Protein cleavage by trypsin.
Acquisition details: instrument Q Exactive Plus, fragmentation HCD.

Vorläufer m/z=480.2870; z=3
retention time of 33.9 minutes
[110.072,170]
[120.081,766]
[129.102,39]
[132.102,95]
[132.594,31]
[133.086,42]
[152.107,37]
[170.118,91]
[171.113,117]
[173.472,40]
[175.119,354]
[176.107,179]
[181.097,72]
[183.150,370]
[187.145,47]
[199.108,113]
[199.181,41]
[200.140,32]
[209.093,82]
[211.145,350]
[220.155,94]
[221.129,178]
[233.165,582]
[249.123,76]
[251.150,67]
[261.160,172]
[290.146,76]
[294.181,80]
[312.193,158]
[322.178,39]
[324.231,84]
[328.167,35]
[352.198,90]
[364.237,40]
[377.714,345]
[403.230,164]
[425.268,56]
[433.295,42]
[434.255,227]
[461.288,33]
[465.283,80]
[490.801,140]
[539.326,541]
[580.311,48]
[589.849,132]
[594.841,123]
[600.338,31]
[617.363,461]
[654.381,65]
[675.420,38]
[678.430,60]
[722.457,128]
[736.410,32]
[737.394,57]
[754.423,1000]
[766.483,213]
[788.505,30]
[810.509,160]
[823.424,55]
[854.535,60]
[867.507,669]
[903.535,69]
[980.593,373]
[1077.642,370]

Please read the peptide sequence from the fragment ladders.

The precursor at m/z 480.2870, charge 3+, has a neutral mass of 1437.839 Da.

Reading from the C-terminal end, the y series starts at water plus a proton (19.018):
y1 175.119: +156.101 = R
y2 290.146: +115.027 = D
y3 403.230: +113.084 = L/I
y? 617.363: +214.133 = maybe L/I + T; order not shown
y? 754.423: +137.060 = H
y? 867.507: +113.084 = L/I
y? 980.593: +113.086 = L/I
y? 1077.642: +97.049 = P
Going from the last y ion to the whole peptide (MH+): 361.20 = a gap, not read here

These singly charged ions give only part of the sequence: {361.20}PLLH{214.133}LDR. Read L as L or I.

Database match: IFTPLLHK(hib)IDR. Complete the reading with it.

The gap of 361.20 is IFT, calculated 361.200.
The gap of 214.133 is K(hib), calculated 214.132.
The peptide's calculated mass is 1437.834 Da.

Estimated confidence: fairly high, 90%
Explained peaks:
  110.072 immonium H
  120.081 immonium F
  171.113 int(TP-CO)
  175.119 y1+
  181.097 int(TP-H2O)
  183.150 int(PL-CO)
  199.108 int(TP)
  211.145 int(PL)
  221.129 int(FT-CO)
  233.165 a2+
  249.123 int(FT)
  251.150 int(LH)
  261.160 b2+
  290.146 y2+
  294.181 int(TPL-H2O)
  312.193 int(TPL)
  324.231 int(PLL)
  352.198 int(HK(hib))
  364.237 int(LLH)
  377.714 y5++
  403.230 y3+
  434.255 y6++
  461.288 int(PLLH)
  465.283 int(LHK(hib))
  490.801 y7++
  539.326 y8++
  580.311 int(HK(hib)ID)
  589.849 y9++
  600.338 y4-NH3+
  617.363 y4+
  654.381 y10-H2O++
  675.420 int(PLLHK(hib))
  736.410 y5-H2O+
  737.394 y5-NH3+
  754.423 y5+
  788.505 int(PLLHK(hib)I)
  867.507 y6+
  980.593 y7+
  1077.642 y8+